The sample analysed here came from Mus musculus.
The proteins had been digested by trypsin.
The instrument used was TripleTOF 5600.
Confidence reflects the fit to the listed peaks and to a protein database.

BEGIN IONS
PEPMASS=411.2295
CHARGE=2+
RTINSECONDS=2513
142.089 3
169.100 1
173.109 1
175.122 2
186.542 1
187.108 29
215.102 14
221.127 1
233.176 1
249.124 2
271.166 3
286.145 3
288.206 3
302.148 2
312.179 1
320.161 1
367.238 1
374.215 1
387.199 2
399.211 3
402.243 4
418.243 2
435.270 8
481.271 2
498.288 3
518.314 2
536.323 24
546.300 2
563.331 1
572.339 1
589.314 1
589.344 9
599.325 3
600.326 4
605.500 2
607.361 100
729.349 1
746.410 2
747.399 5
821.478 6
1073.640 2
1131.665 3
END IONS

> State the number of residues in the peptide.
Peptide length = 7 residues.

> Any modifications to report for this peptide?
No reportable modification.

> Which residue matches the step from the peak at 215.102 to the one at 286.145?
Gap of 71.043 observed, consistent with residue mass 71.037 for alanine (A).

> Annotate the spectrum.
- 175.12: y1
- 187.11: a2
- 215.10: b2
- 249.12: int TF
- 286.15: b3
- 288.21: y2
- 320.16: int ATF
- 418.24: y3-NH3
- 435.27: y3
- 518.31: y4-H2O
- 536.32: y4
- 589.34: y5-H2O
- 607.36: y5

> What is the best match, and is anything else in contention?
DVATFLR, very high, 99%

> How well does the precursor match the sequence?
The theoretical value, m/z 411.2294, yields a relative error of +0.2 ppm.

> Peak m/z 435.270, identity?
The ion observed at m/z 435.270 is y3. It represents the last 3 residues (FLR), charge 1+.

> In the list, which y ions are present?
y1, y2, y3, y4 and y5.

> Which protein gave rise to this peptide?
Cytochrome c1, heme protein, mitochondrial (Cyc1, Q9D0M3), residues 269 to 275; number of other genes with the same peptide: 1.